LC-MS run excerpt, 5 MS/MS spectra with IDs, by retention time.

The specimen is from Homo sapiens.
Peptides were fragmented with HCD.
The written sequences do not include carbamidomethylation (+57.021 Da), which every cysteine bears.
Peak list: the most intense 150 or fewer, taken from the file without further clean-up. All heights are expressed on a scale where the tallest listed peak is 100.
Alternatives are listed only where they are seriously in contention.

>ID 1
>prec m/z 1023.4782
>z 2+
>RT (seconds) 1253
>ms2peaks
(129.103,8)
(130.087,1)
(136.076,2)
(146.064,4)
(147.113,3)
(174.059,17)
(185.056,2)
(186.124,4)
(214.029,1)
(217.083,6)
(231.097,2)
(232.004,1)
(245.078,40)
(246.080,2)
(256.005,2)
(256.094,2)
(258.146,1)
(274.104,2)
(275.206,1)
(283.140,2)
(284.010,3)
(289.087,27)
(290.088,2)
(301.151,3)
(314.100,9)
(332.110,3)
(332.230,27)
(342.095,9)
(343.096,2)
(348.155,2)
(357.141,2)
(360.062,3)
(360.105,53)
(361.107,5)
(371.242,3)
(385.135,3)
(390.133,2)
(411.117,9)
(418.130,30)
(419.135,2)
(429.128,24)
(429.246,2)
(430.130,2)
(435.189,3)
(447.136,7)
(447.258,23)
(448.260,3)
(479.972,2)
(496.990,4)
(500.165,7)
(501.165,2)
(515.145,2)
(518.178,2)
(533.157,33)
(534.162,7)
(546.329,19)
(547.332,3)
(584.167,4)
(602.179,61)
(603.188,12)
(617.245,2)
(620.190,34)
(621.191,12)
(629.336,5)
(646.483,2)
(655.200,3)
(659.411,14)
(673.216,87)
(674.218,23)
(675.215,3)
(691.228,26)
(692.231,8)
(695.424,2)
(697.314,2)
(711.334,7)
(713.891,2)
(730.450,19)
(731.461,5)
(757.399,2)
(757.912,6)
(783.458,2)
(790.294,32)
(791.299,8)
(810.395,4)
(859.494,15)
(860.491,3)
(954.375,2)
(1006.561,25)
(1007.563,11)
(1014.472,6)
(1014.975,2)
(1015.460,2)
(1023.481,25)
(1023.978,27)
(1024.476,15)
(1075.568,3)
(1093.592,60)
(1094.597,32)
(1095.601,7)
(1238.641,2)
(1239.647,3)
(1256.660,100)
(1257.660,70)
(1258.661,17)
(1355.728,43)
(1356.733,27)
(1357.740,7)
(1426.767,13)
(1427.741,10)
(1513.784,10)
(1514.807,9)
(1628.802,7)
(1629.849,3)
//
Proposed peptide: (ac)-MDEDSAVYSFEALVDGKK [very strong]
PTMs: acetylation on the N-terminus; Theoretical neutral mass: 2044.9299 Da; Precursor error: +5.8 ppm; Backbone bonds with an ion: 17 of 17; Protein's organism: Homo sapiens; Residues whose order the peaks leave open: none
Assignments: y1-H2O = 129.103 | y1-NH3 = 130.087 | immonium Y = 136.076 | a1 = 146.064 | y1 = 147.113 | b1 = 174.059 | internal-GK = 186.124 | internal-DE-CO = 217.083 | internal-DE = 245.078 | internal-DE+i = 246.080 | internal-DSA-H2O = 256.094 | internal-SAV = 258.146 | internal-DSA = 274.104 | y2 = 275.206 | b2 = 289.087 | b2+i = 290.088 | internal-DGK = 301.151 | internal-EDS-H2O = 314.100 | internal-EDS = 332.110 | y3 = 332.230 | internal-DED-H2O = 342.095 | internal-DED-H2O+i = 343.096 | internal-FEA = 348.155 | internal-DED = 360.105 | internal-DED+i = 361.107 | a3 = 390.133 | b3 = 418.130 | b3+i = 419.135 | y4-H2O = 429.246 | internal-SFEA = 435.189 | internal-DEDS = 447.136 | y4 = 447.258 | y4+i = 448.260 | b4-H2O = 515.145 | b4 = 533.157 | b4+i = 534.162 | y5 = 546.329 | y5+i = 547.332 | b5-H2O = 602.179 | b5-H2O+i = 603.188 | b5 = 620.190 | b5+i = 621.191 | y6 = 659.411 | b6-H2O = 673.216 | b6-H2O+i = 674.218 | b6-H2O+2i = 675.215 | b6 = 691.228 | b6+i = 692.231 | y13^2 = 713.891 | y7 = 730.450 | y14^2 = 757.399 | b7 = 790.294 | b7+i = 791.299 | y8 = 859.494 | y8+i = 860.491 | y9 = 1006.561 | y9+i = 1007.563 | precursor-H2O^2 = 1014.472 | precursor-H2O^2+i = 1014.975 | precursor^2 = 1023.481 | precursor^2+i = 1023.978 | precursor^2+2i = 1024.476 | y10 = 1093.592 | y10+i = 1094.597 | y10+2i = 1095.601 | y11-H2O = 1238.641 | y11-H2O+i = 1239.647 | y11 = 1256.660 | y11+i = 1257.660 | y11+2i = 1258.661 | y12 = 1355.728 | y12+i = 1356.733 | y12+2i = 1357.740 | y13 = 1426.767 | y14 = 1513.784

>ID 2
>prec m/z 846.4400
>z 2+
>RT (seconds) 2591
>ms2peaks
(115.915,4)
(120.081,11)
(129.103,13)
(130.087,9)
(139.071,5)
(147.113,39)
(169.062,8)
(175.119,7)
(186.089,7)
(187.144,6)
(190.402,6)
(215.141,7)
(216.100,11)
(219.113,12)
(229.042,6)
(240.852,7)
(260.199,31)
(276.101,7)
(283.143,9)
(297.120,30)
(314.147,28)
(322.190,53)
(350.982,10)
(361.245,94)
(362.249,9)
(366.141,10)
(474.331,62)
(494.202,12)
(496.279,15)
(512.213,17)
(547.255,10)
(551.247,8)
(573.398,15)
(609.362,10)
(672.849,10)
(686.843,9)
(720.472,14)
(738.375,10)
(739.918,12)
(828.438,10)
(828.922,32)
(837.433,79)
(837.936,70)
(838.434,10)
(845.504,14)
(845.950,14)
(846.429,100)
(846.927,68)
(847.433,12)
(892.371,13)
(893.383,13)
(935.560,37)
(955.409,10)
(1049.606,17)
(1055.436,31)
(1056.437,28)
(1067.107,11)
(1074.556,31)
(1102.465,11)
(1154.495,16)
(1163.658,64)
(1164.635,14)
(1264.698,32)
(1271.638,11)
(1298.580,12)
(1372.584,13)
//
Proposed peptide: QGQNTNNSQFVITLK [very strong]
PTMs: none; Theoretical neutral mass: 1690.8638 Da; Precursor error: +0.9 ppm; Backbone bonds with an ion: 12 of 14; Protein's organism: Homo sapiens; Residues whose order the peaks leave open: Q1-G2, S8-Q9
Assignments: immonium F = 120.081 | y1-H2O = 129.103 | y1-NH3 = 130.087 | y1 = 147.113 | b2-NH3 = 169.062 | b2 = 186.089 | internal-IT-CO = 187.144 | internal-IT = 215.141 | internal-NT = 216.100 | y2 = 260.199 | b3-NH3 = 297.120 | b3 = 314.147 | y3 = 361.245 | y3+i = 362.249 | y4 = 474.331 | b5-NH3 = 512.213 | y5 = 573.398 | y6 = 720.472 | precursor-H2O^2 = 837.433 | precursor-H2O^2+i = 837.936 | precursor-H2O^2+2i = 838.434 | y8 = 935.560 | y9 = 1049.606 | b10-NH3 = 1102.465 | y10 = 1163.658 | y11 = 1264.698

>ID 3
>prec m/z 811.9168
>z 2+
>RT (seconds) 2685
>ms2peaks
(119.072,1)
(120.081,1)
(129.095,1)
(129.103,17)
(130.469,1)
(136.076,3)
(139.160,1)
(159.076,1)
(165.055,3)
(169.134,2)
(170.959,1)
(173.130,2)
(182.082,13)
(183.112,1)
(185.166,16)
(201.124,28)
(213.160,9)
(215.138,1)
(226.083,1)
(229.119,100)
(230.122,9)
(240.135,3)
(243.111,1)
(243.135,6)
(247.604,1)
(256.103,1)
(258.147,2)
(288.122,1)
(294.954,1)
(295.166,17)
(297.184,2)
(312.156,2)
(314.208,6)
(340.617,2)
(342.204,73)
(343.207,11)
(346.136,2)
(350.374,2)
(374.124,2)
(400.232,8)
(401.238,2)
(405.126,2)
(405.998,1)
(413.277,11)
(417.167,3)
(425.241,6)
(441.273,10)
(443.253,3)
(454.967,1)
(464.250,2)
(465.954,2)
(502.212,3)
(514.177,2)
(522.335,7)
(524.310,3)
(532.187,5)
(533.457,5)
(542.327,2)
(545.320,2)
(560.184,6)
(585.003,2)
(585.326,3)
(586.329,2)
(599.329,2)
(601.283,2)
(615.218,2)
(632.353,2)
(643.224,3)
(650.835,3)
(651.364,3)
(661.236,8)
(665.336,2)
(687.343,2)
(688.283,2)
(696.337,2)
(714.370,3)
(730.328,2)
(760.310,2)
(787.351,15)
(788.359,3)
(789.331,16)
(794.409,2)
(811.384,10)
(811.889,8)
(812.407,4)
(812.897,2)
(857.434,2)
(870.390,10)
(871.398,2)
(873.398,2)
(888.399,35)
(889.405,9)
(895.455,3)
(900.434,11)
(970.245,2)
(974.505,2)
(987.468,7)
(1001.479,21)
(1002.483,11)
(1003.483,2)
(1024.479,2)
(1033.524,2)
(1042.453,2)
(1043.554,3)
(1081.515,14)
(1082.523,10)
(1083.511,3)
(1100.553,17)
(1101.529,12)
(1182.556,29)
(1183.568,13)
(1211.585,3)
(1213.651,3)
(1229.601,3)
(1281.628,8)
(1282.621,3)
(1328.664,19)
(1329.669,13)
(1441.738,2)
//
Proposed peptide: VELVTGEEDEKVLY [very strong]
PTMs: none; Theoretical neutral mass: 1621.8087 Da; Precursor error: +6.4 ppm; Backbone bonds with an ion: 12 of 13; Protein's organism: Homo sapiens; Residues whose order the peaks leave open: V1-E2
Assignments: immonium Y = 136.076 | internal-TG = 159.076 | y1 = 182.082 | internal-LV-CO = 185.166 | a2 = 201.124 | internal-LV = 213.160 | internal-EL-CO = 215.138 | b2 = 229.119 | b2+i = 230.122 | internal-EK-H2O = 240.135 | internal-EL = 243.135 | internal-EK = 258.147 | internal-TGE = 288.122 | y2 = 295.166 | a3 = 314.208 | b3 = 342.204 | b3+i = 343.207 | a4 = 413.277 | internal-TGEE = 417.167 | b4 = 441.273 | internal-ELVT = 443.253 | y4 = 522.335 | b5-H2O = 524.310 | b5 = 542.327 | b6 = 599.329 | y5 = 651.364 | b8 = 857.434 | y7 = 895.455 | y8 = 1024.479 | y9 = 1081.515 | y9+i = 1082.523 | b10-H2O = 1083.511 | y10 = 1182.556 | y10+i = 1183.568 | b11-H2O = 1211.585 | b11 = 1229.601 | y11 = 1281.628 | y11+i = 1282.621 | b12 = 1328.664 | b12+i = 1329.669 | b13 = 1441.738

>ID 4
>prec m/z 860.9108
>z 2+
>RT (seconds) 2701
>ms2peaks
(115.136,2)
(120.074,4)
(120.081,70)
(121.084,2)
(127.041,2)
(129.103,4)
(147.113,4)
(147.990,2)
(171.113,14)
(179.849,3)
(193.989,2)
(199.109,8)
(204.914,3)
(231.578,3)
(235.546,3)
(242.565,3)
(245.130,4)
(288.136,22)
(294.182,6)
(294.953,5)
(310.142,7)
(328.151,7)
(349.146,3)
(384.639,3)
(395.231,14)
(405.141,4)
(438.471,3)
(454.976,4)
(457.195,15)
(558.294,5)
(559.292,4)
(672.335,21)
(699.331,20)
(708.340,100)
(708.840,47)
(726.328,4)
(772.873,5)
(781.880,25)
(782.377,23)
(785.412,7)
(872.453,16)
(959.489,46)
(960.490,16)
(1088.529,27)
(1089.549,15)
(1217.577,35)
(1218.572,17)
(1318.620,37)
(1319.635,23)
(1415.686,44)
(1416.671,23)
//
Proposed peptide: ASFPTEESSINYTFK [very strong]
PTMs: none; Theoretical neutral mass: 1719.7992 Da; Precursor error: +4.6 ppm; Backbone bonds with an ion: 13 of 14; Residues whose order the peaks leave open: A1-S2
Assignments: immonium F = 120.081 | immonium F+i = 121.084 | y1-H2O = 129.103 | y1 = 147.113 | internal-PT-CO = 171.113 | internal-PT = 199.109 | internal-FP = 245.130 | b3-H2O = 288.136 | y2 = 294.182 | internal-PTE-H2O = 310.142 | internal-PTE = 328.151 | y3 = 395.231 | internal-PTEE = 457.195 | y4 = 558.294 | y5 = 672.335 | y12-H2O^2 = 699.331 | y12^2 = 708.340 | y12^2+i = 708.840 | y13-H2O^2 = 772.873 | y13^2 = 781.880 | y13^2+i = 782.377 | y6 = 785.412 | y7 = 872.453 | y8 = 959.489 | y8+i = 960.490 | y9 = 1088.529 | y10 = 1217.577 | y10+i = 1218.572 | y11 = 1318.620 | y11+i = 1319.635 | y12 = 1415.686

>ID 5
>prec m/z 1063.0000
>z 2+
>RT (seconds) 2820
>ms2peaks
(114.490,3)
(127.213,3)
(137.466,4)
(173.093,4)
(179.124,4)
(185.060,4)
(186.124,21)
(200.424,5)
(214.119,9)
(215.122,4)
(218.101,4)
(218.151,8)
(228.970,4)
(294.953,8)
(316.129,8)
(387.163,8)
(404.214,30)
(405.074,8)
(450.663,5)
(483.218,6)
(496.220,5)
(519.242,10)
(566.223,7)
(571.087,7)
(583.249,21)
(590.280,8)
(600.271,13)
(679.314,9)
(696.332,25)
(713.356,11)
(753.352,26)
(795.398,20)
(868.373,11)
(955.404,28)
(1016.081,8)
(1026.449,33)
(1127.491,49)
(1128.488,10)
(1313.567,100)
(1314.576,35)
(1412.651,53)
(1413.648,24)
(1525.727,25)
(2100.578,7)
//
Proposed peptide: NVSNNALVWTASDYADGEAK [very strong]
PTMs: none; Theoretical neutral mass: 2123.9760 Da; Precursor error: +4.5 ppm; Backbone bonds with an ion: 13 of 19; Protein's organism: Homo sapiens; Residues whose order the peaks leave open: N1-V2, S3-A6, G17-E18, A19-K20
Assignments: internal-TA = 173.093 | a2 = 186.124 | b2 = 214.119 | y2 = 218.151 | internal-SNN = 316.129 | internal-SNNA = 387.163 | y4 = 404.214 | y5 = 519.242 | b6-NH3 = 583.249 | y6 = 590.280 | b6 = 600.271 | b7-NH3 = 696.332 | b7 = 713.356 | y7 = 753.352 | b8-NH3 = 795.398 | y8 = 868.373 | y9 = 955.404 | y10 = 1026.449 | y11 = 1127.491 | y11+i = 1128.488 | y12 = 1313.567 | y12+i = 1314.576 | y13 = 1412.651 | y13+i = 1413.648 | y14 = 1525.727